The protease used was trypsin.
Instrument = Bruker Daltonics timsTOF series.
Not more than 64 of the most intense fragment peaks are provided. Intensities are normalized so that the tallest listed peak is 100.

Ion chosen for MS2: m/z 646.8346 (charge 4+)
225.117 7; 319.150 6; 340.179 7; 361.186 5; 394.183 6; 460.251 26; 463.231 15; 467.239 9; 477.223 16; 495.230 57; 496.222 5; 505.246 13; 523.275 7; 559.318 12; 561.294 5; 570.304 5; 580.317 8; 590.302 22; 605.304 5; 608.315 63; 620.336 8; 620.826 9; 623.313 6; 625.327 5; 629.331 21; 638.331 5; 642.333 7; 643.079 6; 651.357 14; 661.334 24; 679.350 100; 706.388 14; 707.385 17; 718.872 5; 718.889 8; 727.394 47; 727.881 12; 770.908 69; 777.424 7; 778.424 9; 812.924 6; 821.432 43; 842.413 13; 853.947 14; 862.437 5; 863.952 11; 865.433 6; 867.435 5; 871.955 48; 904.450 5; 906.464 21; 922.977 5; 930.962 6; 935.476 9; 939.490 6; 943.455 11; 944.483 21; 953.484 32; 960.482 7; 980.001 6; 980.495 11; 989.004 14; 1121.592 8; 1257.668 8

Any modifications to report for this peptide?
No.

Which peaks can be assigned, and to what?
{"b3-18": 319.150, "b7^2": 340.179, "int FVN": 361.186, "b4": 394.183, "y4": 460.251, "b9-18^2": 463.231, "b5-18": 477.223, "b5": 495.230, "y5": 559.318, "a6": 580.317, "b6-18": 590.302, "b6": 608.315, "y11^2": 629.331, "prec-18^4": 642.333, "a7": 651.357, "b7-18": 661.334, "b7": 679.350, "y6": 706.388, "y13-17^2": 718.872, "y13^2": 727.394, "y14^2": 770.908, "y7": 777.424, "y15-17^2": 812.924, "y15^2": 821.432, "b8": 842.413, "y16^2": 871.955, "b17^2": 904.450, "y8": 906.464, "b18-18^2": 930.962, "b9": 943.455, "y17-18^2": 944.483, "y17^2": 953.484, "y18-18^2": 980.001, "y18-17^2": 980.495, "y18^2": 989.004}

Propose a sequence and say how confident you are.
HAQGTIAYTTSPVHTIEAFVNQAK - high

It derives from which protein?
Pyruvate carboxylase subunit B (HB13667_02840, A0A059V3Y5), residues 139 to 162 (other genes whose proteins hold it: 3).

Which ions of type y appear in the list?
y4, y5, y6, y7, y8, y11, y13, y14, y15, y16, y17 and y18.

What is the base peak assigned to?
That's b7 at m/z 679.350, in other words the first 7 residues (HAQGTIA), charge 1+.